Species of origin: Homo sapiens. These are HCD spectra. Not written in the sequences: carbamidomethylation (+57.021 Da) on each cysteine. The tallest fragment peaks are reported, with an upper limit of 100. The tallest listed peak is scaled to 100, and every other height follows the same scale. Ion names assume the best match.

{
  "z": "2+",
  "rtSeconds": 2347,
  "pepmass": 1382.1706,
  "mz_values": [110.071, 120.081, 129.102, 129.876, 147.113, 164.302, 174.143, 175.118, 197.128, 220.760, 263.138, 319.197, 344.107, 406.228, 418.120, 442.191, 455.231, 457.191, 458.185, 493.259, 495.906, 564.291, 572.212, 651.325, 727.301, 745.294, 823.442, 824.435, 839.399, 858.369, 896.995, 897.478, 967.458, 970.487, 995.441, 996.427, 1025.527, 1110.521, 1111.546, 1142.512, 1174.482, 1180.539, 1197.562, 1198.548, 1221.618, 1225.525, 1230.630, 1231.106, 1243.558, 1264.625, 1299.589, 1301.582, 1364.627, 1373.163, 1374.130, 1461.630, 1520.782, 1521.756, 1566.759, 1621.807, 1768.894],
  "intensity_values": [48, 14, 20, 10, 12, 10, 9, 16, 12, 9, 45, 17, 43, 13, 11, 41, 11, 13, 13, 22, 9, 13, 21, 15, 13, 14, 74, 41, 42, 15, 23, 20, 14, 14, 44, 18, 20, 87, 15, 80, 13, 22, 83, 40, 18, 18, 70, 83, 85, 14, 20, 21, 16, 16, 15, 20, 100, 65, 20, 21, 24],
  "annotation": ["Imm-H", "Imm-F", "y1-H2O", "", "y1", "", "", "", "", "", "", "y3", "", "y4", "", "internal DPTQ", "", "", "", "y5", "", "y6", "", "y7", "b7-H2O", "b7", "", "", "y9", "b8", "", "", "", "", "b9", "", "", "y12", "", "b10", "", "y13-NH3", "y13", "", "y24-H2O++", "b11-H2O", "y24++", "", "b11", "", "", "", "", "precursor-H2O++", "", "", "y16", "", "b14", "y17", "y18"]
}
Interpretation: TSDPTQDLHFTPLLSPSSSTSASSTAK (0.99)
PTMs: none
Theoretical neutral mass: 2762.3246 Da
Precursor mass error: +0.7 ppm
Intensity explained: 56%
Taxon: Homo sapiens
Measured neutral mass: 2762.327 Da
Residues whose order the peaks leave open: T1-D3, P4-D7, P12-L14, P16-S18, S19-T20, T25-A26